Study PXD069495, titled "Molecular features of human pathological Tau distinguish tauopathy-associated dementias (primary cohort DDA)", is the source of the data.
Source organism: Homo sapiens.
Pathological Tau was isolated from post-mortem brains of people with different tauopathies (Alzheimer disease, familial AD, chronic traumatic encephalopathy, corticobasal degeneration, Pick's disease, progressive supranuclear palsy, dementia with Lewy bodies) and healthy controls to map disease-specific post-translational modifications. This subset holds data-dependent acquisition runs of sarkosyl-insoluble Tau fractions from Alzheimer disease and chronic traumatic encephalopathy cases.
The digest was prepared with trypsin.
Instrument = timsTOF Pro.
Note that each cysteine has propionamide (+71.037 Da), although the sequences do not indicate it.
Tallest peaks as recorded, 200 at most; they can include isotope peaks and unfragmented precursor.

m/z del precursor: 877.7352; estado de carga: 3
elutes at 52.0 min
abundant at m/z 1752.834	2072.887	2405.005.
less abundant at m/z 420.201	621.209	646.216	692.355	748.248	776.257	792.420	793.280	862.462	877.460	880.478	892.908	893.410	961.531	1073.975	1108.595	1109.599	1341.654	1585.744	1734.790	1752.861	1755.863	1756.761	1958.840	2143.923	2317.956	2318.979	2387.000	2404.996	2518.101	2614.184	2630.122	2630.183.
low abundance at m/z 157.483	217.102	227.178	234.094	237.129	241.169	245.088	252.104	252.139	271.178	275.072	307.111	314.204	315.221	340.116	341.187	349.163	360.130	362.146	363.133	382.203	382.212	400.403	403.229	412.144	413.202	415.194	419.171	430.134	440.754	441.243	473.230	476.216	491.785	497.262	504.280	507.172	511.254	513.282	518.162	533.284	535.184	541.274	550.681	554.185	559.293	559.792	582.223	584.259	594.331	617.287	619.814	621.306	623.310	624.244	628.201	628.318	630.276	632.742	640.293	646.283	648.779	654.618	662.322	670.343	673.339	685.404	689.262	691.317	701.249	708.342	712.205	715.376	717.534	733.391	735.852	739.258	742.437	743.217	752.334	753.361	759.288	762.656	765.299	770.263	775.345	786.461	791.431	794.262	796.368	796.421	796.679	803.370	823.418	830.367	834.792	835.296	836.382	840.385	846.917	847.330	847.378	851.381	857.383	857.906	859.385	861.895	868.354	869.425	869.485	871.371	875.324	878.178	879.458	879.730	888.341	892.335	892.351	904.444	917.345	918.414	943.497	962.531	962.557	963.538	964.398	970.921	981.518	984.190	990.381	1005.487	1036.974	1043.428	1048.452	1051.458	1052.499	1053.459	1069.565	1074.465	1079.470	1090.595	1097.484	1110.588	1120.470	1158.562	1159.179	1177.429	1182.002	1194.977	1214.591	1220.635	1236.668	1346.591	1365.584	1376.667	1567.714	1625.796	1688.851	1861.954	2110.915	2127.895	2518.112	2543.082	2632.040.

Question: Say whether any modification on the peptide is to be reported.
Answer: Nope.

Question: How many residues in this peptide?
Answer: A total of 22 residues.

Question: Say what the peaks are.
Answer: 349.16 (y2 +CR); 420.20 (y3 +A); 533.28 (y4 +L); 670.34 (y5 +H); 880.48 (y7 +PL); 981.52 (y8 +T); 1341.65 (y11 +EGC); 735.85 (y12^2 +E); 857.38 (y14^2 +EN); 892.91 (y15^2 +A); 1958.84 (y16 +C); 2072.89 (y17 +N); 2143.92 (y18 +A); 2317.96 (y19 +C); 2405.01 (y20 +S); 2518.10 (y21 +I); 227.18 (b2 +II); 314.20 (b3 +S); 559.29 (b5 +CA); 673.34 (b6 +N); 847.38 (b7 +C); 918.41 (b8 +A); 662.32 (y11-18^2); 1567.71 (y13-17); 970.92 (y16-18^2); 2387.00 (y20-18); 541.27 (b5-18); 1097.48 (b19-18^2); 360.13 (internal CAN); 893.41 (y15^2 13C)

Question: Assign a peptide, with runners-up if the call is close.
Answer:
* IISCANCAENEEGCTPLHLACR, very high, 99%

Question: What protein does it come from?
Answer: 85/88 kDa calcium-independent phospholipase A2 (PLA2G6, O60733), residues 140 to 161.

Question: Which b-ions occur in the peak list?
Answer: b2, b3, b5, b6, b7 and b8.

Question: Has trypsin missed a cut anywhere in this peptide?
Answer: There are none.

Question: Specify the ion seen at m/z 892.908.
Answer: The peak at m/z 892.908 comes from y15^2, that is, the last 15 residues (AENEEGCTPLHLACR), charge 2+.